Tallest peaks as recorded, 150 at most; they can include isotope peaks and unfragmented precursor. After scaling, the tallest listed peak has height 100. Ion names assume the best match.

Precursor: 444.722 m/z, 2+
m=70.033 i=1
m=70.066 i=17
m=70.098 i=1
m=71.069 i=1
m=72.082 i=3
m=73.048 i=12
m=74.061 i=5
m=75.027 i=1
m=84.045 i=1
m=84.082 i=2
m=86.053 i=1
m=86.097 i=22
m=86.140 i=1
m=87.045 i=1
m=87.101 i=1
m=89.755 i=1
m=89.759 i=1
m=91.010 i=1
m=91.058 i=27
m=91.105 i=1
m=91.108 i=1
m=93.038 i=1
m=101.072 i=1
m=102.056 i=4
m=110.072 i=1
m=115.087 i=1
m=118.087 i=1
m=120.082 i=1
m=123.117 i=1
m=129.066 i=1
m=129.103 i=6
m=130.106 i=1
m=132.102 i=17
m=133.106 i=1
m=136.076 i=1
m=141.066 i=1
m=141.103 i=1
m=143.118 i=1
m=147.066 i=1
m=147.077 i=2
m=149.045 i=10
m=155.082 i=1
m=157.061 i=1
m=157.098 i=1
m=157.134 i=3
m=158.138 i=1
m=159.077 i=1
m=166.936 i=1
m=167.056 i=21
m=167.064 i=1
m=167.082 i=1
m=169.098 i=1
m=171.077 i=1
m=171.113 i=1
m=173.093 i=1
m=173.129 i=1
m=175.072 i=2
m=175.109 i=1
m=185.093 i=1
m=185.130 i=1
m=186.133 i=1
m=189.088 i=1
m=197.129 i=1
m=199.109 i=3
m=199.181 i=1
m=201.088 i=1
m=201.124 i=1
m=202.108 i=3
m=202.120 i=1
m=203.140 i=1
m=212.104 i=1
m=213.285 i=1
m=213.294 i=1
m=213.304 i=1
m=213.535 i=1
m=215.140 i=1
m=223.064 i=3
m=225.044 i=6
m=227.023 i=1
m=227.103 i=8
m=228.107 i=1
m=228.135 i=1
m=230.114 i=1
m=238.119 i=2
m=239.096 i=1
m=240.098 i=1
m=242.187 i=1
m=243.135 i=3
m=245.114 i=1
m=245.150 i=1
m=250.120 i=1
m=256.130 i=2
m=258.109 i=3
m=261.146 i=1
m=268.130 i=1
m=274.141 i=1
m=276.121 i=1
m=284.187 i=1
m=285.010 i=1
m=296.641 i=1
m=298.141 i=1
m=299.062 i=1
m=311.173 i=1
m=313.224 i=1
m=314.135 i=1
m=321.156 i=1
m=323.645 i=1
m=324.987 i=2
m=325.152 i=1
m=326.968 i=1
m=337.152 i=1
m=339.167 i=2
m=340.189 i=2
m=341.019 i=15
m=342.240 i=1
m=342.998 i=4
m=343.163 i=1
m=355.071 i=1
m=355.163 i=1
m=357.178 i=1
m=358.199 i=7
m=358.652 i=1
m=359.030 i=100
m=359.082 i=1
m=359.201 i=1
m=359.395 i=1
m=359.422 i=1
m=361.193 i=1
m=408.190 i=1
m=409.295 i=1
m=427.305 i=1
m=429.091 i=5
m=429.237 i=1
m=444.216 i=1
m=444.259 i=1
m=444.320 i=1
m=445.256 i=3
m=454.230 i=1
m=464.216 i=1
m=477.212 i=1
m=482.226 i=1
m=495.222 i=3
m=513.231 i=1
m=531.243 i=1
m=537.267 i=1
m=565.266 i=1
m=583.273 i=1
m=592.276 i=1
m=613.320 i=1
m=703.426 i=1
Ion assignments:
y1: 132.10
y2: 261.15
y3: 358.20
y4: 429.24
y6: 613.32
b2: 175.07
b3: 276.12
b6: 531.24
y2-H2O: 243.14
y3-H2O: 340.19
b2-H2O: 157.06
b3-H2O: 258.11
b4-H2O: 355.16
b6-H2O: 513.23
a2: 147.08
internal PSA-H2O: 238.12
internal PSA: 256.13
internal APE: 298.14
internal TPSA: 357.18
internal PSAPE: 482.23
imm P: 70.07
imm T: 74.06
imm E-H2O: 84.05
imm L/I: 86.10
imm E: 102.06
imm P isotope: 71.07
imm L/I isotope: 87.10
y1 isotope: 133.11
Call: SSTPSAPEL
Conf.: fairly confident
Modified residues: none
Formula: C37H61N9O16
Theoretical neutral mass: 887.4236 Da
Share of listed intensity explained: 25%
Cleavages seen: 6 of 8
Source protein: Phosphorylase b kinase regulatory subunit beta (PHKB, Q93100)
Species: Homo sapiens
Measured neutral mass: 887.429 Da

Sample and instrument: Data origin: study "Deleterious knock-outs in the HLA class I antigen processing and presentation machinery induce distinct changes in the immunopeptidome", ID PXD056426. Species of origin: Homo sapiens. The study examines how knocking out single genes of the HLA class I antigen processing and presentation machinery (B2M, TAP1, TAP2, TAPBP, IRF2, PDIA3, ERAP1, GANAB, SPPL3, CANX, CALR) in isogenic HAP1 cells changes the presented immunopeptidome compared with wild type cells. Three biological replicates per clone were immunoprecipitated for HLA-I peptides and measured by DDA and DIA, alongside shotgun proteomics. Recorded for this sample: strain: HAP1; material: cultured cells; extract: HLA class I immunopeptides (W6/32 immunoprecipitation). Digestion protocol: none (no protease). MS/MS on Q Exactive HF, fragmentation by HCD.